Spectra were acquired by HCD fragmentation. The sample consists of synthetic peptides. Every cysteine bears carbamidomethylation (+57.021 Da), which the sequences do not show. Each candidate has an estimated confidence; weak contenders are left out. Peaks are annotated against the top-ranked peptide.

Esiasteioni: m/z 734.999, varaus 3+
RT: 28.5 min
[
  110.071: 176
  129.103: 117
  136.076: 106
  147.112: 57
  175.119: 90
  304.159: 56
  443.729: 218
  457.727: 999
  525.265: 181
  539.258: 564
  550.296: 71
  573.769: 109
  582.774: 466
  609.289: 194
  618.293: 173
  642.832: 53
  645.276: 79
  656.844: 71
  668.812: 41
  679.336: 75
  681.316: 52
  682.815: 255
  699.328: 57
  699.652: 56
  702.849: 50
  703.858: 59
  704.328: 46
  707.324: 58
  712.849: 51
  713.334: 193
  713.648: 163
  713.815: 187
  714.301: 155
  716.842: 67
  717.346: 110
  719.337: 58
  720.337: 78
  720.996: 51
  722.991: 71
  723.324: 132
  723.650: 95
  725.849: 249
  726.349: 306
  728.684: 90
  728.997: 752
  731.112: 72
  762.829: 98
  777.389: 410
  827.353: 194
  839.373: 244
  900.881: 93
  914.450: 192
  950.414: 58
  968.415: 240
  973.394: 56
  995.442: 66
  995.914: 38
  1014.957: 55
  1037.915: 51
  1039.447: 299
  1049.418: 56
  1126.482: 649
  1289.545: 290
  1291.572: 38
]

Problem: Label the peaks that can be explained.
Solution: y1 +R = 175.119, y2 +E = 304.159, y4 +FV = 550.296, y5 +E = 679.336, y6 +C = 839.373, y7 +E = 968.415, y8 +A = 1039.447, y9 +S = 1126.482, y10 +Y = 1289.545, y10++ = 645.276, y11++ +H = 713.815, y16++ = 995.442, b7 = 777.389, b8 +H = 914.450, b8++ = 457.727, b9++ +Y = 539.258, b10++ +S = 582.774, b11++ +A = 618.293, b12++ +E = 682.815, b13++ +C = 762.829, b14++ +E = 827.353, b15++ +F = 900.881, b16++ +V = 950.414, b17++ +E = 1014.957, b10-H2O++ = 573.769, b11-H2O++ = 609.289, parent-H2O+++ = 728.997, H immonium = 110.071, Y immonium = 136.076

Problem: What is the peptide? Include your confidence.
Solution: GRLYASEHYSAECEFVER
Certainty: 0.99

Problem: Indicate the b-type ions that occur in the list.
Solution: b7, b8, b9, b10, b11, b12, b13, b14, b15, b16 and b17.

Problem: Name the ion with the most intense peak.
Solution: m/z 457.727 is b8++: the first 8 residues (GRLYASEH), charge 2+.

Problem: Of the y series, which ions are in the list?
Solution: y1, y2, y4, y5, y6, y7, y8, y9, y10, y11 and y16.

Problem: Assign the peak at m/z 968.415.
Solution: m/z 968.415, ion y7, the last 7 residues (ECEFVER), charge 1+.